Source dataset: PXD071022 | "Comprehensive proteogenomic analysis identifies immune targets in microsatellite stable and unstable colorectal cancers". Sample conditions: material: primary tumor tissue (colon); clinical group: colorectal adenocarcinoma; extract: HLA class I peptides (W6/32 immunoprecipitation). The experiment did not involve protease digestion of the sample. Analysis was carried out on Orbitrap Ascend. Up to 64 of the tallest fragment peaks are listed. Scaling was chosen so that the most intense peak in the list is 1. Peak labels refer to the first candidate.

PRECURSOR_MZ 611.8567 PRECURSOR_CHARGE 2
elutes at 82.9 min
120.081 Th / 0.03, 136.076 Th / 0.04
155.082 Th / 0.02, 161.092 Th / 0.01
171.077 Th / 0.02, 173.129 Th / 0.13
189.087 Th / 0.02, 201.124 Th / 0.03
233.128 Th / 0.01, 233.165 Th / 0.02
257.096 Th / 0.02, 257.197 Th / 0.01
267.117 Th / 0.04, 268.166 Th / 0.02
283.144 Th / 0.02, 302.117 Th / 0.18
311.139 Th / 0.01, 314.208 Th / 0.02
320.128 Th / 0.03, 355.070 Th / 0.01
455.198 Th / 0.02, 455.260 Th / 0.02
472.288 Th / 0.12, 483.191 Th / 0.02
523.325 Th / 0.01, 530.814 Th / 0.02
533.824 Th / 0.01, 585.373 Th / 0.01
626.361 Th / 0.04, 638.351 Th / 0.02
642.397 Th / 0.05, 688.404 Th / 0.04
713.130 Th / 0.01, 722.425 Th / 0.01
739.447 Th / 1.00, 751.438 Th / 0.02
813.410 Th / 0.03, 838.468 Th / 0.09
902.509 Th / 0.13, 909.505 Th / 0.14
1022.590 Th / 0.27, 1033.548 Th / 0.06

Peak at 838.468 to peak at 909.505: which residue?
gap=71.037; residue=alanine (A); residue mass=71.037

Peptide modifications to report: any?
No, none to report.

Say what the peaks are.
y4 523.325, y5 +D 638.351, y6 +L 751.438, y7 +S 838.468, y8 +A 909.505, y8 2+ 455.260, y9 +L 1022.590, b2 +SI 201.124, b3 +L 314.208, y2-H2O 257.197, a2 173.129, Imm-F 120.081

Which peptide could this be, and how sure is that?
SILASLDTFKK (99%)
Looks chimeric with: STMYPGLPSRL (2+, m/z 611.32): b2 189.087, b3 320.128, y4 472.288, b4 483.191, y5 585.373, y6 642.397, y7 739.447, y8 902.509, y9 1033.548